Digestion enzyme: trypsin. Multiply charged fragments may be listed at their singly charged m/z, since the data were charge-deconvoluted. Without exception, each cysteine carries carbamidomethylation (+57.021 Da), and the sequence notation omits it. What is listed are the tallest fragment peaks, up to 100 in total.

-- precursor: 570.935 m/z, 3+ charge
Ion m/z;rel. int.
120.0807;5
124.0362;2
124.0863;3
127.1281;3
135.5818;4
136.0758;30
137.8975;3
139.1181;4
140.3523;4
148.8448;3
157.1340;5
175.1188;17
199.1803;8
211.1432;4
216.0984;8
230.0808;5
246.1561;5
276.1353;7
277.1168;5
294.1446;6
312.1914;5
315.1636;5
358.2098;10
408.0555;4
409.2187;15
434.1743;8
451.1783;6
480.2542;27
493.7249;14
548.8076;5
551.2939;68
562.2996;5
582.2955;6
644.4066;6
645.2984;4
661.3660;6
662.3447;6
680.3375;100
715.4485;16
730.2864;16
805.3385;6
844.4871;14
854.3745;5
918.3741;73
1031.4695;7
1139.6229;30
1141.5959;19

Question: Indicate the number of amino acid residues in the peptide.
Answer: It contains 15 residues.

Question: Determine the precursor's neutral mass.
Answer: Subtract 1.00728 from the m/z and multiply the result by 3: 1709.783 Da.

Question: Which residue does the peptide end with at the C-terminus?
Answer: R (arginine).

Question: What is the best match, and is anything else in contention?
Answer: FGHSM[Oxidation]LDNIEAAYAR
Conf.: 0.99

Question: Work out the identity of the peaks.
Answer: Imm-F at 120.0807; Imm-Y at 136.0758; y1 at 175.1188; y2 at 246.1561; y3 at 409.2187; b8-NH3++ at 451.1783; y4 at 480.2542; y5 at 551.2939; y6 at 680.3375; b8-CH4SO at 854.3745; b8 at 918.3741; b9 at 1031.4695

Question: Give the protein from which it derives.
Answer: Nuclear pore protein (LOC113493212, A0A7E5VEY7, Trichoplusia ni), residues 171 to 185.

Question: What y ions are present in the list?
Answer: y1, y2, y3, y4, y5 and y6.

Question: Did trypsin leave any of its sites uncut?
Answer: Count: 0.

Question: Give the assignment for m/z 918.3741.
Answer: m/z 918.3741 is assigned as b8, that is, the first 8 residues (FGHSMLDN), charge 1+.